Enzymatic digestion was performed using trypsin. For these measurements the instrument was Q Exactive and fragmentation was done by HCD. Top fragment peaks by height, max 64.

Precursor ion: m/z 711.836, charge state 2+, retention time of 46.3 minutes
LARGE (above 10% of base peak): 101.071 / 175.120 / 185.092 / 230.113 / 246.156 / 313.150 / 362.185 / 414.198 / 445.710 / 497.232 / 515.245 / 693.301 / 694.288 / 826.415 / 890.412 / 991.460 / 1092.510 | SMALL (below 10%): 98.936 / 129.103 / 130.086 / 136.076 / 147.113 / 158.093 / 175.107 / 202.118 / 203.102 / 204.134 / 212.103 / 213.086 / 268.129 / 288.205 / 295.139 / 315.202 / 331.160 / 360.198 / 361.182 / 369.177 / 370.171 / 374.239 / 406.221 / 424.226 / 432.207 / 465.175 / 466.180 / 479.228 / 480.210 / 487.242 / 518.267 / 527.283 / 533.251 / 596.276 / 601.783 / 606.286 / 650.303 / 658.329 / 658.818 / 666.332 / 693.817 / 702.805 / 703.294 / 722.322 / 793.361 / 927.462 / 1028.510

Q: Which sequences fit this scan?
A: TTQTTPAGM(ox)SAANR (prob. 0.99)

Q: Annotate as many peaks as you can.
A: 175.120: y1 +R, 360.198: y3 +AN, 518.267: y5 +SA, 722.322: y7 +GM(ox), 793.361: y8 +A, 890.412: y9 +P, 445.710: y9^2, 991.460: y10 +T, 1092.510: y11 +T, 203.102: b2 +TT, 331.160: b3 +Q, 432.207: b4 +T, 533.251: b5 +T, 158.093: y1-NH3, 658.329: y7-CH4SO, 826.415: y9-CH4SO, 927.462: y10-CH4SO, 1028.510: y11-CH4SO, 601.783: y12-H2O^2, 185.092: b2-H2O, 313.150: b3-H2O, 414.198: b4-H2O, 515.245: b5-H2O, 175.107: a2, 202.118: int. TQ-CO, 212.103: int. TQ-H2O, 230.113: int. TQ, 101.071: imm(Q)

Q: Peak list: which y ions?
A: y1, y3, y5, y7, y8, y9, y10 and y11.